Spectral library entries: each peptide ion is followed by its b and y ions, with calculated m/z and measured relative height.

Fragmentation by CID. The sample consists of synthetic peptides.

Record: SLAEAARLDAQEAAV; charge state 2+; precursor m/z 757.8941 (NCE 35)
389.203 : 20 y4, 499.767 : 10 b10^2, 517.262 : 20 y5, 543.277 : 10 b6, 563.796 : 40 b11^2
588.299 : 20 y6, 628.318 : 150 b12^2, 663.836 : 639 b13^2, 699.378 : 999 b7, 703.326 : 10 y7
812.462 : 30 b8, 927.489 : 50 b9, 998.527 : 60 b10, 1126.585 : 70 b11, 1255.628 : 30 b12
1326.665 : 20 b13

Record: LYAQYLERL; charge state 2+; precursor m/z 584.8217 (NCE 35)
277.155 : 280 b2, 288.203 : 110 y2, 348.192 : 100 b3, 411.229 : 10 y6^2, 417.246 : 180 y3
446.748 : 70 y7^2, 476.250 : 110 b4, 519.274 : 999 b8^2, 528.280 : 110 y8^2, 530.330 : 270 y4
639.314 : 100 b5, 693.393 : 360 y5, 752.398 : 80 b6, 821.452 : 220 y6, 881.440 : 60 b7
892.489 : 689 y7, 1037.542 : 30 b8, 1055.552 : 30 y8

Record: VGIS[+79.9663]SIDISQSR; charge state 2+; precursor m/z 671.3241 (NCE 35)
262.151 : 20 y2, 270.181 : 10 b3, 390.210 : 40 y3, 437.180 : 10 b4, 453.238 : 10 y8^2
477.242 : 250 y4, 524.212 : 20 b5, 536.737 : 10 y9^2, 590.326 : 90 y5, 593.279 : 40 y10^2
621.790 : 999 y11^2, 637.296 : 20 b6, 705.353 : 180 y6, 752.323 : 40 b7, 818.437 : 60 y7
865.407 : 20 b8, 905.469 : 50 y8, 1072.467 : 30 y9, 1080.497 : 10 b10, 1167.529 : 10 b11

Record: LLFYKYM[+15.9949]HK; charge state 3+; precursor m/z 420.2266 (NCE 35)
227.175 : 110 b2, 414.736 : 20 b6^2, 443.218 : 40 y6^2, 516.752 : 999 y7^2, 573.294 : 110 y8^2

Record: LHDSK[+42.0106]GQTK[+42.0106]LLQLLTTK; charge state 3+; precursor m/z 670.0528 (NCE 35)
227.108 : 20 b4^2, 248.160 : 60 y2, 251.150 : 50 b2, 288.192 : 50 y5^2, 312.161 : 30 b5^2
349.208 : 639 y3, 404.701 : 20 b7^2, 408.763 : 100 y7^2, 453.209 : 20 b4, 455.225 : 110 b8^2
462.292 : 350 y4, 465.305 : 90 y8^2, 540.278 : 380 b9^2, 550.358 : 130 y9^2, 575.376 : 360 y5
596.820 : 779 b10^2, 600.882 : 140 y10^2, 623.315 : 250 b5, 653.362 : 669 b11^2, 664.911 : 40 y11^2
680.336 : 70 b6, 693.422 : 90 y12^2, 703.435 : 699 y6, 717.391 : 330 b12^2, 773.933 : 699 b13^2
778.475 : 70 y13^2, 808.395 : 160 b7, 816.519 : 939 y7, 821.991 : 430 y14^2, 830.475 : 999 b14^2
879.504 : 70 y15^2, 880.999 : 250 b15^2, 909.442 : 160 b8, 929.603 : 519 y8, 931.523 : 180 b16^2
948.033 : 60 y16^2, 1079.548 : 130 b9, 1099.708 : 110 y9, 1192.632 : 120 b10, 1200.756 : 40 y10
1305.716 : 30 b11

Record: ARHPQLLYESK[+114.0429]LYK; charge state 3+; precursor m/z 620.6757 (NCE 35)
212.134 : 10 y3^2, 228.146 : 120 b2, 231.632 : 30 b4^2, 295.662 : 410 b5^2, 310.176 : 150 y2
333.203 : 10 y4^2, 352.204 : 799 b6^2, 365.204 : 420 b3, 376.719 : 100 y5^2, 408.746 : 999 b7^2
423.260 : 200 y3, 441.240 : 90 y6^2, 462.257 : 90 b4, 490.277 : 609 b8^2, 522.772 : 350 y7^2
554.799 : 519 b9^2, 579.314 : 190 y8^2, 590.316 : 260 b5, 598.315 : 360 b10^2, 635.856 : 100 y9^2
665.398 : 180 y4, 699.885 : 20 y10^2, 703.400 : 270 b6, 719.383 : 300 b11^2, 748.411 : 539 y11^2
752.430 : 470 y5, 775.926 : 549 b12^2, 816.484 : 330 b7, 857.457 : 519 b13^2, 881.473 : 529 y6
979.547 : 60 b8, 1044.536 : 709 y7, 1108.590 : 30 b9, 1157.620 : 170 y8, 1270.704 : 80 y9

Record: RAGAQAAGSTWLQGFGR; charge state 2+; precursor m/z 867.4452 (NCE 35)
356.204 : 77 b4, 379.209 : 77 y3, 436.230 : 307 y4, 484.263 : 154 b5, 529.262 : 77 b11^2
555.300 : 307 b6, 564.289 : 154 y5, 626.337 : 230 b7, 649.834 : 154 b13^2, 677.373 : 154 y6
678.344 : 999 b14^2, 683.358 : 230 b8, 689.847 : 230 y13^2, 770.390 : 230 b9, 871.438 : 77 b10
964.500 : 154 y8, 1051.532 : 154 y9, 1057.517 : 538 b11, 1108.553 : 384 y10, 1170.601 : 845 b12
1179.591 : 461 y11, 1250.628 : 538 y12, 1298.660 : 845 b13, 1355.682 : 307 b14, 1378.686 : 77 y13
1506.745 : 307 y15, 1559.771 : 230 b16, 1577.782 : 538 y16

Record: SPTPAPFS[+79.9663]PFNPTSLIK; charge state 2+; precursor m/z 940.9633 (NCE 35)
286.140 : 20 b3, 373.281 : 30 y3, 383.193 : 10 b4, 454.230 : 270 b5, 460.313 : 50 y4
561.361 : 20 y5, 658.413 : 360 y6, 665.826 : 270 y11^2, 698.351 : 110 b7, 714.352 : 390 y12^2
749.871 : 380 y13^2, 772.456 : 140 y7, 798.397 : 999 y14^2, 848.921 : 509 y15^2, 897.447 : 50 y16^2
919.525 : 110 y8, 1016.578 : 539 y9, 1109.470 : 50 b10, 1183.576 : 40 y10, 1223.513 : 130 b11
1330.644 : 180 y11, 1427.697 : 430 y12, 1498.734 : 30 y13, 1508.646 : 30 b14, 1595.787 : 70 y14
1621.730 : 20 b15, 1696.835 : 20 y15, 1734.814 : 30 b16

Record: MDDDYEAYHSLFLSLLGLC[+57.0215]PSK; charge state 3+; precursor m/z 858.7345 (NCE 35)
331.198 : 130 y3, 477.129 : 10 b4, 487.771 : 20 y9^2, 491.228 : 250 y4, 604.312 : 170 y5
614.217 : 10 b10^2, 661.334 : 999 y6, 717.905 : 20 y13^2, 744.293 : 60 b12^2, 769.234 : 50 b6
774.418 : 390 y7, 786.434 : 30 y14^2, 800.835 : 100 b13^2, 840.272 : 140 b7, 844.351 : 110 b14^2
887.502 : 130 y8, 900.893 : 230 b15^2, 903.485 : 30 y16^2, 957.435 : 639 b16^2, 968.006 : 40 y17^2
974.534 : 120 y9, 985.946 : 280 b17^2, 1003.335 : 20 b8, 1042.488 : 450 b18^2, 1049.537 : 30 y18^2
1087.618 : 40 y10, 1122.503 : 509 b19^2, 1140.394 : 10 b9, 1164.564 : 30 y20^2, 1171.029 : 10 b20^2
1214.545 : 150 b21^2, 1222.078 : 20 y21^2, 1234.686 : 30 y11, 1340.510 : 20 b11, 1487.578 : 20 b12
1600.662 : 10 b13

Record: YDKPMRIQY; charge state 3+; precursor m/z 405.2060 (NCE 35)
182.081 : 357 y1, 279.098 : 100 b2, 310.140 : 29 y2, 396.197 : 157 b6^2, 452.739 : 86 b7^2
468.260 : 257 y7^2, 516.768 : 999 b8^2, 525.774 : 856 y8^2, 579.325 : 86 y4, 791.387 : 29 b6
807.418 : 29 y6

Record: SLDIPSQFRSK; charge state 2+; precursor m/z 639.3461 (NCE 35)
201.123 : 90 b2, 316.150 : 450 b3, 390.246 : 20 y3, 425.233 : 190 y7^2, 429.234 : 90 b4
481.775 : 380 y8^2, 522.777 : 80 b9^2, 526.287 : 20 b5, 537.314 : 60 y4, 539.288 : 150 y9^2
566.293 : 20 b10^2, 595.830 : 20 y10^2, 613.319 : 20 b6, 665.373 : 30 y5, 741.378 : 10 b7
752.405 : 60 y6, 849.458 : 999 y7, 962.542 : 30 y8, 1044.547 : 20 b9, 1077.569 : 50 y9
1131.579 : 20 b10

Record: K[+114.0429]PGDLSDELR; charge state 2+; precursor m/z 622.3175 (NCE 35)
175.119 : 10 y1, 288.203 : 589 y2, 310.156 : 10 y5^2, 313.169 : 10 b5^2, 340.198 : 500 b2
356.685 : 20 b6^2, 366.698 : 20 y6^2, 397.219 : 130 b3, 414.198 : 20 b7^2, 417.246 : 430 y3
452.722 : 20 y8^2, 478.720 : 20 b8^2, 501.249 : 120 y9^2, 512.246 : 290 b4, 532.273 : 110 y4
535.262 : 30 b9^2, 712.362 : 60 b6, 732.389 : 500 y6, 827.389 : 260 b7, 847.416 : 150 y7
904.437 : 999 y8, 956.432 : 340 b8, 1001.490 : 649 y9, 1069.516 : 80 b9

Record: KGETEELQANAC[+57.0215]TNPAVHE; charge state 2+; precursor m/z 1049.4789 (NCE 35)
315.166 : 10 b3, 384.188 : 110 y3, 416.214 : 20 b4, 455.225 : 40 y4, 493.743 : 10 b9^2
545.257 : 100 b5, 552.278 : 669 y5, 556.743 : 10 y10^2, 586.283 : 20 b11^2, 592.262 : 10 y11^2
656.291 : 50 y12^2, 666.321 : 140 y6, 674.299 : 170 b6, 712.833 : 20 y13^2, 767.368 : 170 y7
773.844 : 50 b14^2, 777.354 : 10 y14^2, 787.383 : 410 b7, 822.370 : 50 b15^2, 841.876 : 30 y15^2
857.889 : 80 b16^2, 892.399 : 10 y16^2, 907.423 : 70 b17^2, 915.442 : 450 b8, 927.399 : 400 y8
956.921 : 20 y17^2, 975.952 : 999 b18^2, 985.431 : 240 y18^2, 986.479 : 619 b9, 998.436 : 390 y9
1100.522 : 240 b10, 1112.479 : 539 y10, 1171.559 : 310 b11, 1183.516 : 699 y11, 1311.575 : 270 y12
1331.590 : 140 b12, 1424.659 : 280 y13, 1432.637 : 120 b13, 1546.680 : 619 b14, 1553.701 : 150 y14
1643.733 : 30 b15, 1682.744 : 50 y15, 1714.770 : 150 b16, 1783.792 : 50 y16, 1813.839 : 769 b17
1969.856 : 30 y18

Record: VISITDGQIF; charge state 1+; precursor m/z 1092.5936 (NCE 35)
514.324 : 20 b5, 579.277 : 10 y5, 629.350 : 50 b6, 680.325 : 100 y6, 686.372 : 10 b7
793.409 : 50 y7, 814.430 : 400 b8, 880.441 : 100 y8, 927.515 : 999 b9